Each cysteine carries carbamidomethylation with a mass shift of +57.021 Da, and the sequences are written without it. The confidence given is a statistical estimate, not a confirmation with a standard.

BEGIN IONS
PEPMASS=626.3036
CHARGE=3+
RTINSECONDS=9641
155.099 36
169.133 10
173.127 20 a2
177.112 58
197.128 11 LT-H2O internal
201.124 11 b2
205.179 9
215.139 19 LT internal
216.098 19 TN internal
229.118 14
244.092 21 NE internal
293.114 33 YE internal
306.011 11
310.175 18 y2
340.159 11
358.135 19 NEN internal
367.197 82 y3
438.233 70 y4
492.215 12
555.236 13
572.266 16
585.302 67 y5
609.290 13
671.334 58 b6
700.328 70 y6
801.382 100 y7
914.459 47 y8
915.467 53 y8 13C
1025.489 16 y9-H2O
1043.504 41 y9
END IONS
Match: VTNENLYELTDFAGYK
Confidence: 0.99
Mods: none | Elemental formula: C85H125N19O29 | Monoisotopic mass: 1875.8891 Da | Intensity explained: 79% | Bonds covered: 10 of 15 | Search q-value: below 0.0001 | Protein match: Enoyl-[acyl-carrier-protein] reductase [NADH] (fabV, Q9HZP8) | Protein's organism: Pseudomonas aeruginosa | Precursor neutral mass: 1875.889 Da | Residues the ladder does not order: V1-T2, N3-L6, Y15-K16

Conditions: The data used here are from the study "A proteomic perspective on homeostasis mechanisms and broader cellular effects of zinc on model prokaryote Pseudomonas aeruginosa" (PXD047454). Sample species: Pseudomonas aeruginosa PAO1. Sample conditions: material: cells; medium: M9 minimal medium; time: 16 h (mid-log phase). Digestion: trypsin. Spectra from Q Exactive.